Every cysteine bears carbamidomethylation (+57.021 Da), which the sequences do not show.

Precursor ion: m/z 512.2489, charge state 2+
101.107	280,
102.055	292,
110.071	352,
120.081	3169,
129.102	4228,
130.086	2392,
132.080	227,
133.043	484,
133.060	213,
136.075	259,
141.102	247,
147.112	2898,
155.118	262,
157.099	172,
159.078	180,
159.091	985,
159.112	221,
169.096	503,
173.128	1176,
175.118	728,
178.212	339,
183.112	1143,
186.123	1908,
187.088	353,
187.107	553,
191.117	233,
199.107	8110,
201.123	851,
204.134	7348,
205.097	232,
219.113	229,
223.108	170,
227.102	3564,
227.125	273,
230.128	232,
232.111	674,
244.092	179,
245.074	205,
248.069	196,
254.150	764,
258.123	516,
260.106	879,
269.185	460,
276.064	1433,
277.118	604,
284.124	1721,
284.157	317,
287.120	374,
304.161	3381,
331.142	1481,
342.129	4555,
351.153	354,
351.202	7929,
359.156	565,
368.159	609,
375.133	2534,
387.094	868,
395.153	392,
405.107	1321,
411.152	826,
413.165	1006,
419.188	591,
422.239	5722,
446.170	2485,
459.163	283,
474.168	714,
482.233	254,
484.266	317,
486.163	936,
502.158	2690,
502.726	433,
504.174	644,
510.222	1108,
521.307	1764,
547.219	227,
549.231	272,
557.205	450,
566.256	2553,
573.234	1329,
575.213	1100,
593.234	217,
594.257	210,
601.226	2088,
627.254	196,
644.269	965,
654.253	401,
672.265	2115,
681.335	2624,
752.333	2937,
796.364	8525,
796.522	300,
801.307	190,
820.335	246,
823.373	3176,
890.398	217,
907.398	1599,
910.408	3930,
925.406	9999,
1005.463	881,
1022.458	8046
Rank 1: LSAWFDER (0.99)
PTMs: none | Formula: C47H66N12O14 | Theoretical neutral mass: 1022.4821 Da | Share of listed intensity explained: 18% | Backbone bonds with an ion: 7 of 7 | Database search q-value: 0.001 | Neutral mass: 1022.483 Da
Peak identities:
102.055: imm E
120.081: imm F
159.091: imm W
173.128: a2
175.118: y1
183.112: b2-H2O
201.123: b2
254.150: b3-H2O
304.161: y2
368.159: y5-NH3^2
419.188: y3
549.231: y4-NH3
566.256: y4
752.333: y5
823.373: y6
910.408: y7

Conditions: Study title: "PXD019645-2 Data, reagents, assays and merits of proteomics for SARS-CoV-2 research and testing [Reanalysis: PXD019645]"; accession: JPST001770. Peptides were generated by digestion with trypsin. Mass spectrometer: Orbitrap Fusion Lumos.